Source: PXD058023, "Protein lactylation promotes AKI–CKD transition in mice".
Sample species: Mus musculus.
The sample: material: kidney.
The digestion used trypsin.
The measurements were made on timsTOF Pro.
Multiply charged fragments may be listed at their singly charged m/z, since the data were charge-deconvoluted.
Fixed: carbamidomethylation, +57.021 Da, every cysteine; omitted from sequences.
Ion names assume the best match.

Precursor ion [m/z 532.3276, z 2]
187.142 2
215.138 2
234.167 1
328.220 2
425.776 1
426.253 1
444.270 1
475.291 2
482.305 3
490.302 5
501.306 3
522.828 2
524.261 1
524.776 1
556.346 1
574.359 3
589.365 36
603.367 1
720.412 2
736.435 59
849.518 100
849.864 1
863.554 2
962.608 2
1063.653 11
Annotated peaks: 187.142 -> a2; 215.138 -> b2; 328.220 -> b3; 475.291 -> b4; 490.302 -> y3; 556.346 -> b5-H2O; 574.359 -> b5; 589.365 -> y4; 736.435 -> y5; 849.518 -> y6; 962.608 -> y7; 1063.653 -> precursor
Possible sequences:
- TILFVK(hib)TR (fairly confident)
Chemical formula: C50H86N12O13; Precursor error: -2.9 ppm; Explained intensity: 92%; Protein: Antiviral innate immune response receptor RIG-I (Rigi, Q6Q899); Position in protein: 631-638; Taxon: Mus musculus; Measured neutral mass: 1062.641 Da; Residues whose order the peaks leave open: K6-R8